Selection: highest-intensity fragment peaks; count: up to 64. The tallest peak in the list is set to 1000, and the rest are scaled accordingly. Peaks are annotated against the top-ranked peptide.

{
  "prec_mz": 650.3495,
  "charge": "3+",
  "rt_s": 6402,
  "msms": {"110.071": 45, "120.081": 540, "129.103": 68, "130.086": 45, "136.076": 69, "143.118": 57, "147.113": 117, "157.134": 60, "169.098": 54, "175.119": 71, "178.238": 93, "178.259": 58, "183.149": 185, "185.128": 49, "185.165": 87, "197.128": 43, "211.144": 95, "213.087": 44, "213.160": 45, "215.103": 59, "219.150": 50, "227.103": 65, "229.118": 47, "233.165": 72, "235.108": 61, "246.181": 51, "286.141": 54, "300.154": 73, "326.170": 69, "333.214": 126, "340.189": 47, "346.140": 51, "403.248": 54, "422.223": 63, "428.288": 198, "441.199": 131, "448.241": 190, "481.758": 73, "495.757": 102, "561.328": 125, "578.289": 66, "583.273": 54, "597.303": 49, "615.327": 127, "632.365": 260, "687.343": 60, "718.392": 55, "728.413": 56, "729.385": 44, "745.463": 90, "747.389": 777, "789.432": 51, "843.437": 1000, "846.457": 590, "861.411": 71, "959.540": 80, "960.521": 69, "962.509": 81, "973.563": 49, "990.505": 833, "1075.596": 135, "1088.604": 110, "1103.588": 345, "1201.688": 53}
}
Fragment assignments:
147.11 y1
246.18 y2
333.21 y3
448.24 y4
561.33 y5
632.37 y6
747.39 y7
846.46 y8
959.54 y9
403.25 b3
615.33 b5
728.41 b6
843.44 b7
422.22 b7++
990.51 b8
495.76 b8++
1103.59 b9
129.10 y1-H2O
130.09 y1-NH3
729.39 y7-H2O
1088.60 y10-H2O
219.15 a2
962.51 a8
1075.60 a9
157.13 AI-CO internal
185.13 AI internal
185.17 LV-CO internal
213.09 PD internal
213.16 LV internal
215.10 VD internal
229.12 DL internal
286.14 VDA internal
300.15 DAI internal
326.17 PDL internal
441.20 PDLD internal
120.08 imm F
Putative IDs: {"FVRPDLDFLVDAIDSVK": "99%"}
Calculated monoisotopic mass: 1948.0306 Da; Precursor mass error: -2.0 ppm; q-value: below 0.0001

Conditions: Sampled organism(s): Moorella thermoacetica ATCC 39073. Sample conditions: strain: ATCC 39073. Enzyme: trypsin. Mass spectrometer: Orbitrap Fusion Lumos. Fragmentation method: HCD.